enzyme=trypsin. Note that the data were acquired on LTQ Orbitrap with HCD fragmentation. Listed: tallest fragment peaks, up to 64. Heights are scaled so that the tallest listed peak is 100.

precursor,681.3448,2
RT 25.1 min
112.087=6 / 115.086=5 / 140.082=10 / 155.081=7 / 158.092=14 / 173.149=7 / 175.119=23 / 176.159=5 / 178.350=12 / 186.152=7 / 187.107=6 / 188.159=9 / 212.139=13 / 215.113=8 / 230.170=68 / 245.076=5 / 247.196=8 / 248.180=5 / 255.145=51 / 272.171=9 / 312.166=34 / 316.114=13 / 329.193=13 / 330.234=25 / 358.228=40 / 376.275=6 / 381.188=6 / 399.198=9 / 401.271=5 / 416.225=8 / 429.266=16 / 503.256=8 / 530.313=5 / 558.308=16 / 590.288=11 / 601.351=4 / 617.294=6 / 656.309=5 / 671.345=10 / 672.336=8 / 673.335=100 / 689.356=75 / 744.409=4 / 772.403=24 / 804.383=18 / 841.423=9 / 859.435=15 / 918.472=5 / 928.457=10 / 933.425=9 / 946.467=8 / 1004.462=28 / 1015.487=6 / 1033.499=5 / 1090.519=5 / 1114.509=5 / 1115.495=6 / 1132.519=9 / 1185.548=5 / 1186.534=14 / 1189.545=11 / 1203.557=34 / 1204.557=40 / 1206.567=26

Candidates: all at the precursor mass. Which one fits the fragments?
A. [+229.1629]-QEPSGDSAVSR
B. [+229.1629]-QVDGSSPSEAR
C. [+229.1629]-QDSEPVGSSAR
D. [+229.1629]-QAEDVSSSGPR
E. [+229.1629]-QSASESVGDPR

Choose D, [+229.1629]-QAEDVSSSGPR.

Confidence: 0.99
Fragment assignments: y1 175.12, y2 272.17, y3 329.19, y4 416.23, y5 503.26, y6 590.29, y7 689.36, y8 804.38, y9 933.43, y10 1004.46, b1 358.23, b2 429.27, b3 558.31, b4 673.34, b5 772.40, b6 859.44, b7 946.47, b8 1033.50, b9 1090.52, y1-NH3 158.09, y2-NH3 255.15, y3-NH3 312.17, y4-NH3 399.20, y7-H2O 671.35, b4-NH3 656.31, b6-H2O 841.42, b7-H2O 928.46, b8-H2O 1015.49, a1 330.23, a2 401.27, a3 530.31, a5 744.41, a7 918.47, precursor-H2O 2+ 672.34, GP internal 155.08, VS internal 187.11, ED internal 245.08, AED internal 316.11, immonium R-NH3 112.09, whole tag 230.17